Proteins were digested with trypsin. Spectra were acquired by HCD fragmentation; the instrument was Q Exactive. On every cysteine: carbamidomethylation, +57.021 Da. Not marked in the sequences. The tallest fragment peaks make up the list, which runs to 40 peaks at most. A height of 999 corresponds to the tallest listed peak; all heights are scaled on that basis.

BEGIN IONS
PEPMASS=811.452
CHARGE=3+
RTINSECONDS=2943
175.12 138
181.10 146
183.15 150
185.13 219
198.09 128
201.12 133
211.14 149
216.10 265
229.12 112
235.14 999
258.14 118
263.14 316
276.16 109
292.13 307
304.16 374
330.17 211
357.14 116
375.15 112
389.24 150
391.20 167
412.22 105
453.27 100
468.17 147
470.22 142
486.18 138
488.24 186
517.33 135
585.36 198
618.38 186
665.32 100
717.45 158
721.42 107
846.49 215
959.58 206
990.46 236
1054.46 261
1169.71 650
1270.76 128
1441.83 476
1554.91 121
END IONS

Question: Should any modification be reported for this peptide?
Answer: Negative.

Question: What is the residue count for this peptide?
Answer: Its length is 22 residues.

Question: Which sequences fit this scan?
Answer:
  VYQSATDLIGNTPLLEVTKLEK (confidence 0.99)

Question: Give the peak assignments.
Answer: 183.15 [PL-CO internal] | 198.09 [QS-H2O internal] | 201.12 [VT internal] | 211.14 [PL internal] | 216.10 [QS internal] | 229.12 [DL internal] | 235.14 [a2] | 258.14 [y2-H2O] | 263.14 [b2] | 276.16 [y2] | 292.13 [YQ internal] | 330.17 [TDL internal] | 375.15 [SATD internal] | 389.24 [y3] | 391.20 [b3] | 453.27 [PLLE internal] | 517.33 [y4] | 585.36 [y10++] | 618.38 [y5] | 717.45 [y6] | 721.42 [y13++] | 846.49 [y7] | 959.58 [y8] | 1169.71 [y10] | 1270.76 [y11] | 1441.83 [y13] | 1554.91 [y14]

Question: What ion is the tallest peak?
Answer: Identity of m/z 235.14: a2 - the first 2 residues (VY), charge 1+, minus CO.

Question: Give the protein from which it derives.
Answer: cysteine synthase (cysK, C7GAZ8), residues 4 to 25.

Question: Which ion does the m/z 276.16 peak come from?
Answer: Peak at m/z 276.16, assigned y2: the last 2 residues (EK), charge 1+.